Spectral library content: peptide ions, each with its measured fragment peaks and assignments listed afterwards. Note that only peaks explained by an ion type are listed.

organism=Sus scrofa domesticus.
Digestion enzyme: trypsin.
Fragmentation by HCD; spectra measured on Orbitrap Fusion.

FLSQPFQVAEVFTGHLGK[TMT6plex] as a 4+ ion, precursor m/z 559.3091
<pre>
- 101.071 : 0.117 = imm(Q)
- 102.055 : 0.044 = imm(E)
- 110.071 : 0.190 = imm(H)
- 120.081 : 0.933 = imm(F)
- 230.170 : 0.568 = tag ion
- 233.165 : 0.426 = a2
- 261.160 : 0.189 = b2
- 296.135 : 0.101 = internal-TGH
- 300.155 : 0.128 = internal-VAE
- 330.182 : 0.048 = b3-H2O
- 342.224 : 0.182 = y4++
- 370.734 : 0.091 = y5++
- 373.187 : 0.272 = internal-QPF
- 376.275 : 1.000 = y1
- 421.258 : 0.128 = y6++
- 433.297 : 0.984 = y2
- 443.203 : 0.060 = internal-FTGH
- 458.239 : 0.073 = b4-H2O
- 476.250 : 0.110 = b4
- 494.792 : 0.151 = y7++
- 544.326 : 0.064 = y8++
- 546.381 : 0.654 = y3
- 573.302 : 0.070 = b5
- 608.847 : 0.079 = y9++
- 644.366 : 0.076 = y10++
- 683.439 : 0.133 = y4
- 740.461 : 0.245 = y5
- 841.507 : 0.169 = y6
- 848.431 : 0.071 = b7
- 988.575 : 0.112 = y7
</pre>
Est. probability: 0.99

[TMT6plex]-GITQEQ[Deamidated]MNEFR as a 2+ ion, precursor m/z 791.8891
<pre>
- 102.055 : 0.069 = imm(E)
- 120.081 : 0.078 = imm(F)
- 158.092 : 0.148 = y1-NH3
- 175.119 : 0.753 = y1
- 230.170 : 1.000 = tag ion
- 287.191 : 0.176 = b1
- 305.160 : 0.080 = y2-NH3
- 322.187 : 0.314 = y2
- 372.280 : 0.167 = a2
- 400.275 : 0.167 = b2
- 501.324 : 0.059 = b3
- 629.381 : 0.127 = b4
- 696.314 : 0.097 = y5
- 730.428 : 0.098 = a5
- 758.422 : 0.207 = b5
- 782.884 : 0.092 = p-H2O++
- 825.354 : 0.082 = y6
- 859.475 : 0.067 = a6
- 869.457 : 0.051 = b6-H2O
- 887.466 : 0.309 = b6
- 1018.507 : 0.078 = b7
- 1082.455 : 0.048 = y8
- 1132.547 : 0.084 = b8
- 1183.501 : 0.103 = y9
- 1261.591 : 0.118 = b9
</pre>
Est. probability: 0.98

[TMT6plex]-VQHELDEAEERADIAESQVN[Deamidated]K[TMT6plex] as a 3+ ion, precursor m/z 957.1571
<pre>
- 230.170 : 1.000 = tag ion
- 301.243 : 0.254 = a1
- 329.238 : 0.424 = b1
- 376.275 : 0.468 = y1
- 457.298 : 0.092 = b2
- 491.303 : 0.072 = y2
- 576.300 : 0.047 = b8++
- 590.370 : 0.047 = y3
- 594.359 : 0.063 = b3
- 723.398 : 0.124 = b4
- 774.880 : 0.047 = b11-NH3++
- 795.423 : 0.102 = y12++
- 805.462 : 0.075 = y5
- 876.423 : 0.200 = b13++
- 895.460 : 0.095 = y14++
- 951.154 : 0.065 = p-H2O+++
- 951.495 : 0.205 = p-H2O+++ isotope
- 959.978 : 0.138 = y15++
- 1033.005 : 0.074 = b16++
- 1074.041 : 0.066 = y17++
- 1080.546 : 0.049 = b7
- 1118.625 : 0.102 = y8
- 1207.095 : 0.068 = y19++
- 1247.604 : 0.066 = b20++
- 1248.101 : 0.121 = b20++ isotope
</pre>
Est. probability: 0.99